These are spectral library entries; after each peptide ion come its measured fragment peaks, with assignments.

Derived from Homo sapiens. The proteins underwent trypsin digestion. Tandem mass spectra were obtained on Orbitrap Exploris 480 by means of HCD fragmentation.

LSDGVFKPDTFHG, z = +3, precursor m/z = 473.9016
120.081 , 237 [imm. F]
129.102 , 324
130.086 , 115
136.076 , 86
146.060 , 69
147.113 , 218
156.102 , 53
159.076 , 73
159.092 , 70
173.128 , 264 [a2]
175.071 , 61
175.119 , 99
185.165 , 490
187.144 , 171
199.181 , 76
200.165 , 208
201.123 , 248 [b2]
203.066 , 55
213.098 , 199 [y2]
213.160 , 164
215.139 , 89
227.296 , 999
229.118 , 106
230.138 , 171
244.166 , 95
247.075 , 64
260.088 , 83 [internal SDG]
260.113 , 116
260.197 , 83
262.140 , 50
272.124 , 87 [internal DGV]
276.171 , 82
331.161 , 67
341.697 , 103
342.190 , 57
389.239 , 54
401.179 , 64
432.749 , 102
434.713 , 56
446.225 , 175
447.228 , 197
459.189 , 58
460.288 , 87
514.263 , 115
544.759 , 83
552.777 , 104 [y10^2]
583.320 , 188
587.241 , 62
610.291 , 127 [y11^2]
618.839 , 328
653.806 , 265 [y12^2]
673.294 , 328 [y6]
674.357 , 188
674.397 , 56
682.867 , 177
683.368 , 180
700.326 , 79
732.376 , 138
733.377 , 231
769.350 , 54
787.358 , 85
801.389 , 85 [y7]
833.377 , 155
948.457 , 120 [y8]
Certainty: 0.99

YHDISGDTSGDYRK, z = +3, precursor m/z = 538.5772
120.081 , 84
123.117 , 62
129.102 , 81 [y1-H2O]
130.086 , 66 [y1-NH3]
136.076 , 223 [imm. Y]
147.113 , 159 [y1]
166.061 , 74
173.128 , 54
175.119 , 106
189.087 , 64
201.123 , 161
216.123 , 270
227.293 , 999
227.301 , 264
230.721 , 46
244.165 , 55
249.160 , 84
253.093 , 86
262.139 , 193
273.135 , 111 [a2]
277.035 , 44
284.103 , 159
291.156 , 45 [y4^2]
299.061 , 68
301.129 , 303 [b2]
319.667 , 46 [y5^2]
324.216 , 82
342.195 , 51
363.182 , 117 [y6^2]
413.706 , 69 [y7^2]
416.156 , 148 [b3]
416.227 , 66
438.451 , 48
466.278 , 112 [y3]
466.888 , 47
478.217 , 52
478.555 , 63
484.223 , 264 [y13^3]
504.277 , 61
505.976 , 56
529.240 , 90 [b4]
529.283 , 134
534.242 , 74 [y10-H2O^2]
543.246 , 122 [y10^2]
581.304 , 45 [y4]
599.272 , 119
599.788 , 48 [y11^2]
622.269 , 69
638.326 , 298 [y5]
657.302 , 108 [y12^2]
657.804 , 178
702.353 , 67
713.359 , 47
713.860 , 53
725.356 , 271 [y6]
788.320 , 197 [b7]
826.403 , 74 [y7]
834.430 , 62
870.106 , 47
871.354 , 63 [b8-H2O]
902.788 , 48
998.448 , 45 [y9]
1085.486 , 95 [y10]
1177.601 , 50
Certainty: 0.99